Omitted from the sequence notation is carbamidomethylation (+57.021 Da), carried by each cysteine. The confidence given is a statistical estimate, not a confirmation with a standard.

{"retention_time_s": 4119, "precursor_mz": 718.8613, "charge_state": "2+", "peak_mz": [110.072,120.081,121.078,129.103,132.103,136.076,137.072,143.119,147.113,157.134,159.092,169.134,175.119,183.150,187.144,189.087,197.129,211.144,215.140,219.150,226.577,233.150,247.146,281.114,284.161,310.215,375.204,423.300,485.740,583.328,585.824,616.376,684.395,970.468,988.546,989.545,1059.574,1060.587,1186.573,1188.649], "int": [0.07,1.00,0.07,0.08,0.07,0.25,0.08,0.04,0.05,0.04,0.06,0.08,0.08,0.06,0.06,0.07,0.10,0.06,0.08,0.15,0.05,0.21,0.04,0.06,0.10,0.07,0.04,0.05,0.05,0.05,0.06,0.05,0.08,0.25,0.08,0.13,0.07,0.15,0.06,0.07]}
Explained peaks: [(132.103, "y1"), (233.150, "y2"), (197.129, "b2"), (310.215, "b3"), (423.300, "b4"), (583.328, "b5"), (970.468, "b9"), (215.140, "y2-H2O"), (169.134, "a2"), (183.150, "internal PI-CO"), (189.087, "internal ST"), (211.144, "internal PI"), (120.081, "imm F")]
Suggested sequence: VPIICTGNDFSTL, 99%
Molecular formula: C63H101N15O21S; Precursor error: +4.4 ppm; Matched intensity: 50%; Bonds covered: 7 of 12; Order not fixed by the main ion series: V1-P2, T6-D9, F10-S11

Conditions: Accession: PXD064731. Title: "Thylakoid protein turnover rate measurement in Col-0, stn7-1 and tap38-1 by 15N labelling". organism=Arabidopsis thaliana. Sample details: strain: Col-0; genotype: wild type; treatment: 15N metabolic labelling. The protein sample was treated with trypsin for digestion. Acquisition: HCD on Orbitrap Exploris 240.